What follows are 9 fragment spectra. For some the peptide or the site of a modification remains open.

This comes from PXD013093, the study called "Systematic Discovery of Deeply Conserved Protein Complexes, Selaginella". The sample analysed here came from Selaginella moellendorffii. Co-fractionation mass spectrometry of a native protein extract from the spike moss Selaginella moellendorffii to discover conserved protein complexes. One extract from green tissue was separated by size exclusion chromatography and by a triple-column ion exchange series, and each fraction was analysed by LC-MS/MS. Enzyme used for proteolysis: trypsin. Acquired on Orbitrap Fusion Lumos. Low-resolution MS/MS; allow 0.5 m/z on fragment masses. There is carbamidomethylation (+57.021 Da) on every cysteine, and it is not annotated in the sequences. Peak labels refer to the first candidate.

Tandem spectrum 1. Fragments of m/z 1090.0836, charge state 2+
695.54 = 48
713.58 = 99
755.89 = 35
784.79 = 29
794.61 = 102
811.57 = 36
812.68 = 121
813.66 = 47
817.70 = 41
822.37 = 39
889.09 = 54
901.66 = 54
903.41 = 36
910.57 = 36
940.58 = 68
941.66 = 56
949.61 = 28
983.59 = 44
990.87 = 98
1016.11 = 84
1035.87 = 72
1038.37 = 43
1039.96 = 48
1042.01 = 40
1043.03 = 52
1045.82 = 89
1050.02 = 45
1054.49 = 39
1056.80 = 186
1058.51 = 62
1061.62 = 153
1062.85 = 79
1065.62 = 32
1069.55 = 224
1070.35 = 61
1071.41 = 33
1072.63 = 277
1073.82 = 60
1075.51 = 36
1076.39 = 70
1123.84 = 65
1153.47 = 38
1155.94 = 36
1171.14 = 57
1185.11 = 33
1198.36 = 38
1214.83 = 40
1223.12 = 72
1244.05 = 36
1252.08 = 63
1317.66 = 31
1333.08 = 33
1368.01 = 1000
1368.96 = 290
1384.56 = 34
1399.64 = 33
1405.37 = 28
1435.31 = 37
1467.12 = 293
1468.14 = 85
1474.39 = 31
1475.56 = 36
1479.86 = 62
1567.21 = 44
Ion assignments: 695.54: b8-H2O | 713.58: b8 | 794.61: b9-H2O | 812.68: b9 | 813.66: b9 isotope | 1056.80: y9 | 1123.84: b12 | 1368.01: y12 | 1368.96: y12 isotope | 1467.12: y13 | 1468.14: y13 isotope
Hits:
1. EAGVSGLVVPDVPLEETQALR, 60%
2. none of these, 40%

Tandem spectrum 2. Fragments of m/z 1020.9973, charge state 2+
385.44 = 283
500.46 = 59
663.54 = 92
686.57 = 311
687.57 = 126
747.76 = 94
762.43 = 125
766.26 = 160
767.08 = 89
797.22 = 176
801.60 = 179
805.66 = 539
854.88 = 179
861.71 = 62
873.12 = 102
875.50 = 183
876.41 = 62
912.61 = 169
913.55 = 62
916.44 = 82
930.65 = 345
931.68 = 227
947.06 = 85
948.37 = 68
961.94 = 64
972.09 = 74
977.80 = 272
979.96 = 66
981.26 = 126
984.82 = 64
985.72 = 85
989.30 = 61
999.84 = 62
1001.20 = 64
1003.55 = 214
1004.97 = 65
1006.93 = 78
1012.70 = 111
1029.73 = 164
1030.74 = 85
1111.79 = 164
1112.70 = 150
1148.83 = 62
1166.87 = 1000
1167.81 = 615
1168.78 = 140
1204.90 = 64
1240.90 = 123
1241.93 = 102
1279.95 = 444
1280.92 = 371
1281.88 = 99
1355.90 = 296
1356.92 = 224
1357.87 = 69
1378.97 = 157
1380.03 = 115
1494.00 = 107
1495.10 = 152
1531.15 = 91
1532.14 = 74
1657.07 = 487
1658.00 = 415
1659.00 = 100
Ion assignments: 385.44: y3 | 500.46: y4 | 663.54: b6 | 686.57: y6 | 687.57: y6 isotope | 747.76: y13²⁺ | 762.43: b7 | 797.22: y14²⁺ | 801.60: y7 | 854.88: y15²⁺ | 875.50: b8 | 876.41: b8 isotope | 930.65: y8 | 931.68: y8 isotope | 984.82: a9 | 985.72: y17²⁺ | 1029.73: y9 | 1030.74: y9 isotope | 1111.79: b10 | 1148.83: y10-H2O | 1166.87: y10 | 1167.81: y10 isotope | 1240.90: b11 | 1241.93: b11 isotope | 1279.95: y11 | 1280.92: y11 isotope | 1355.90: b12 | 1356.92: b12 isotope | 1378.97: y12 | 1380.03: y12 isotope | 1494.00: y13 | 1657.07: b15 | 1658.00: b15 isotope
Hits:
1. AFDDVDVIHVEDSVDPIR, 99%
Modified residues: none
Molecular formula: C89H137N23O32
Precursor error: +0.0 ppm
Organism: Selaginella moellendorffii
Order taken from the database: F2-D3, S13-V14, P16-R18

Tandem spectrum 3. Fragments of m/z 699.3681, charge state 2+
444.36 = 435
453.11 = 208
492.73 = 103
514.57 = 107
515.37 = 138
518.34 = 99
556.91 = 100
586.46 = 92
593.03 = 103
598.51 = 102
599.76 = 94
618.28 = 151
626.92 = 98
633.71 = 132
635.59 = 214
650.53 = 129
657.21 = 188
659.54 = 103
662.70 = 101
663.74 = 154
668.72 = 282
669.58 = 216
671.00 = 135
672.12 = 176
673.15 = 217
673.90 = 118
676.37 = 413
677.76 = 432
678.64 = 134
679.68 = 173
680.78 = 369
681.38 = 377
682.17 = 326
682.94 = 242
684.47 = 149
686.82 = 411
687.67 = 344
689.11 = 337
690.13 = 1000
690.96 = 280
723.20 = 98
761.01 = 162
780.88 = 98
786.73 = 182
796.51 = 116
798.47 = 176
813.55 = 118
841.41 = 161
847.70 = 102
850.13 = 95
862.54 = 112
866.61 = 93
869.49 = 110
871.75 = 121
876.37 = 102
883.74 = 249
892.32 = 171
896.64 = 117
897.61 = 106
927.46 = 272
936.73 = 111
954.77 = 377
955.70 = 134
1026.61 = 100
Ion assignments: 444.36: y4 | 515.37: y5 | 586.46: y6 | 690.13: parent-H2O²⁺ | 786.73: y8 | 866.61: b9-NH3 | 883.74: b9 | 936.73: b10-H2O | 954.77: b10 | 955.70: b10 isotope
Hits:
1. ALGEIQEAAAPAEK, 99%
Modified residues: none
Molecular formula: C60H100N16O22
Precursor error: +1.3 ppm
Order taken from the database: A1-Q6, E7-A8, P11-K14

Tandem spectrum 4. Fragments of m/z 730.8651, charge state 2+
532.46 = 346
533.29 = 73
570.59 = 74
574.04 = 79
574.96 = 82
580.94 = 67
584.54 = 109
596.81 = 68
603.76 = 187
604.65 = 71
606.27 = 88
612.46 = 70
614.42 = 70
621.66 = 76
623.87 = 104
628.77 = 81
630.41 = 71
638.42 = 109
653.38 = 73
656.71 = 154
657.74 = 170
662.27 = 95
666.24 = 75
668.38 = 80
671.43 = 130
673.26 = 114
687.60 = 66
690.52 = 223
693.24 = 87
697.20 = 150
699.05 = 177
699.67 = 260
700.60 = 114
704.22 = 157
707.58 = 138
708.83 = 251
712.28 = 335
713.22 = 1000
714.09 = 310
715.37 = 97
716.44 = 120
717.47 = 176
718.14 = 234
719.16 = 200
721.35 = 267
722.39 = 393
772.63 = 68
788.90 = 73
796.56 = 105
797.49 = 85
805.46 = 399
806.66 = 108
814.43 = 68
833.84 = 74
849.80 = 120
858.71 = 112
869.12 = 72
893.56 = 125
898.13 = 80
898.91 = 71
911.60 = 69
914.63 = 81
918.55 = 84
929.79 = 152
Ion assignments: 532.46: y5 | 533.29: y5 isotope | 656.71: b6 | 690.52: y7 | 805.46: y8 | 858.71: b8 | 911.60: b9-H2O | 918.55: y9 | 929.79: b9
Hits:
1. TIQEAIDSAPSNSK, 90%
Modified residues: none
Molecular formula: C60H101N17O25
Precursor error: +0.1 ppm
Order taken from the database: T1-A5, P10-K14

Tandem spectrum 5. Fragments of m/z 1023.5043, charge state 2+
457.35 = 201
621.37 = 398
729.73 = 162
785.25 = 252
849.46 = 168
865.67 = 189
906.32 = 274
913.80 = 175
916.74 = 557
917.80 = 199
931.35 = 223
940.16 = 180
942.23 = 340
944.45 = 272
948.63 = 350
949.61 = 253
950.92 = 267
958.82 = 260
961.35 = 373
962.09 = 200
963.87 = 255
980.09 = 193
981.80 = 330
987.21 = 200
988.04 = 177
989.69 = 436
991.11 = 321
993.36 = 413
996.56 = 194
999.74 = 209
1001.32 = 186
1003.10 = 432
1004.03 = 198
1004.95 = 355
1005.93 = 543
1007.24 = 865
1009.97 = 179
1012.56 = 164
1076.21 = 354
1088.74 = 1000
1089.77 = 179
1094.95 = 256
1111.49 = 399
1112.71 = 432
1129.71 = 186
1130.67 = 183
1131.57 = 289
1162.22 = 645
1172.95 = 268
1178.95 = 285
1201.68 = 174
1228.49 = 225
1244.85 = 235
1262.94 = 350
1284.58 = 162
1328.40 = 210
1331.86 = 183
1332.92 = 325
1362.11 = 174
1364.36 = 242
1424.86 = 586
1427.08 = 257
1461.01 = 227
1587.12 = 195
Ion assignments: 1088.74: y8 | 1089.77: y8 isotope | 1244.85: y10 | 1331.86: y11
Hits:
1. MLEIVESGVYQQYFSPR, 65%
2. LERSVENISSGRNSGGGNGR, 10%
3. none of these, 25%
Another sequence also explains some of the peaks.

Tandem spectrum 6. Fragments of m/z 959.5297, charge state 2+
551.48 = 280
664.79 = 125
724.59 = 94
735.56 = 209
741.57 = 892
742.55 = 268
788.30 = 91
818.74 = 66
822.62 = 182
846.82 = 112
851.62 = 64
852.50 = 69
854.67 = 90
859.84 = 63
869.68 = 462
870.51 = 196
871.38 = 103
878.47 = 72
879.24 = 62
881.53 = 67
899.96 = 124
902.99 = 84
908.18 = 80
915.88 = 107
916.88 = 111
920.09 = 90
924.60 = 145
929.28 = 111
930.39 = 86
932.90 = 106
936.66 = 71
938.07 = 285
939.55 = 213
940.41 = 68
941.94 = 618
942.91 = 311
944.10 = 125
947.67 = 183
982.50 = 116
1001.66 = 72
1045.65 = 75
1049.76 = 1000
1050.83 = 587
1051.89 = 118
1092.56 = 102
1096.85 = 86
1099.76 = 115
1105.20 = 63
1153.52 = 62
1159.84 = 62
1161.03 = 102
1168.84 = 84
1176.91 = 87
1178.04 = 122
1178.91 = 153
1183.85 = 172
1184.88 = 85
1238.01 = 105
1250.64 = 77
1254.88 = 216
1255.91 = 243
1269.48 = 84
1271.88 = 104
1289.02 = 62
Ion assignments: 551.48: b5 | 724.59: y7-NH3 | 735.56: b7 | 741.57: y7 | 742.55: y7 isotope | 822.62: b8 | 851.62: y8-H2O | 852.50: y8-NH3 | 869.68: y8 | 870.51: y8 isotope | 936.66: b9 | 982.50: y9 | 1049.76: b10 | 1050.83: b10 isotope | 1096.85: y10 | 1159.84: b11-H2O | 1183.85: y11 | 1184.88: y11 isotope | 1254.88: y12
Hits:
1. (pyro)-QIVNLIASNIQPLQNGGR, 90%
Modified residues: cyclisation to pyroglutamate on the N-terminus
Molecular formula: C83H140N26O26
Precursor error: +0.9 ppm
Order taken from the database: Q1-L5, P12-R18

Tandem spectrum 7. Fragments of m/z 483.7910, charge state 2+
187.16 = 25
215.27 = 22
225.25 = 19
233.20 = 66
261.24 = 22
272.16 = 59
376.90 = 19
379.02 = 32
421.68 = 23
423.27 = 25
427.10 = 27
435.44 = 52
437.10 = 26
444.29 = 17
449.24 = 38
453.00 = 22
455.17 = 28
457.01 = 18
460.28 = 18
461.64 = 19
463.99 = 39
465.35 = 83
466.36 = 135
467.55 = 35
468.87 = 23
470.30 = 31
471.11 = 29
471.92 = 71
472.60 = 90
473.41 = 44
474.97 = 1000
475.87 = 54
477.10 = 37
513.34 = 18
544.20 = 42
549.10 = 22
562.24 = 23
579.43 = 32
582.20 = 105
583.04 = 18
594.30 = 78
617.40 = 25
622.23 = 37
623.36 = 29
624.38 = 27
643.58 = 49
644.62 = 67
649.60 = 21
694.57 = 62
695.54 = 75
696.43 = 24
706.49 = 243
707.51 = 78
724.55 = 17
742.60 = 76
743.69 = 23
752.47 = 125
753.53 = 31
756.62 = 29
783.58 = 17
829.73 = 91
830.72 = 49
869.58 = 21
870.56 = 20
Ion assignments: 187.16: a2 | 215.27: b2 | 466.36: b5 | 467.55: b5 isotope | 474.97: parent-H2O²⁺ | 579.43: b6 | 695.54: y6 | 696.43: y6 isotope | 707.51: b7 | 752.47: y7 | 753.53: y7 isotope
Hits:
1. ITGHGIQLK, 55%
2. none of these, 45%

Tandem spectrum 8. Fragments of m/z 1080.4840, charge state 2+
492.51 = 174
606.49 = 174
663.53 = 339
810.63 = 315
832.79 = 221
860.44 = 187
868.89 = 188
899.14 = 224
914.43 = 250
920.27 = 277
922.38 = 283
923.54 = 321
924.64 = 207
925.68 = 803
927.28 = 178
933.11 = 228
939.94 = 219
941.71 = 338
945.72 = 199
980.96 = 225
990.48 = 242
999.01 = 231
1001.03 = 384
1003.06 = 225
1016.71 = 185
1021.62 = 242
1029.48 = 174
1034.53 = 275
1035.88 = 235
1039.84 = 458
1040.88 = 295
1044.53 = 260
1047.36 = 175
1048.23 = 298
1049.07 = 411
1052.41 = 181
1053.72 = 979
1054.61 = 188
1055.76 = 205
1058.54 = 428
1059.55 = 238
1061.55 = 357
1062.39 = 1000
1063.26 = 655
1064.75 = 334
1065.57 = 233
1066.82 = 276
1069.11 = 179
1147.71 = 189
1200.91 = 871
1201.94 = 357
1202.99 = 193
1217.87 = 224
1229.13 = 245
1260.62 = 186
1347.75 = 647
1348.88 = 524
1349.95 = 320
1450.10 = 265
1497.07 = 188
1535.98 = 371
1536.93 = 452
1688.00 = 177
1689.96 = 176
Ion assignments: no ion series assigned
Hits: unidentified

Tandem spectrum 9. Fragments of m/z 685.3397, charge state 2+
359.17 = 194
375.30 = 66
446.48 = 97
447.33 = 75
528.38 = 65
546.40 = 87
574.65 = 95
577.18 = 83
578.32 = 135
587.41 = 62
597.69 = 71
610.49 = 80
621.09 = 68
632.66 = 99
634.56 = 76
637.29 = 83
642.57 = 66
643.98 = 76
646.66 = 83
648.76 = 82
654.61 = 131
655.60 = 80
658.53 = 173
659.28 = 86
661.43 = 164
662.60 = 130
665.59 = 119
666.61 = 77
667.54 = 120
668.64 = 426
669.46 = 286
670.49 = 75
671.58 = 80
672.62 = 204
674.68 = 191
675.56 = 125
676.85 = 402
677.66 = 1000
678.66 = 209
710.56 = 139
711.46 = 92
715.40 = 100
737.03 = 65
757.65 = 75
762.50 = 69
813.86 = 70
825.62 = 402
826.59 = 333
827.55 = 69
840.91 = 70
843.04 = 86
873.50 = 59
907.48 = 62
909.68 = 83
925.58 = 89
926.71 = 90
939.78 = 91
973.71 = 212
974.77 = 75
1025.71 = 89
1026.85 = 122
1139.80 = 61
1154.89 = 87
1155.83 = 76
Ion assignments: no ion series assigned
Hits: unknown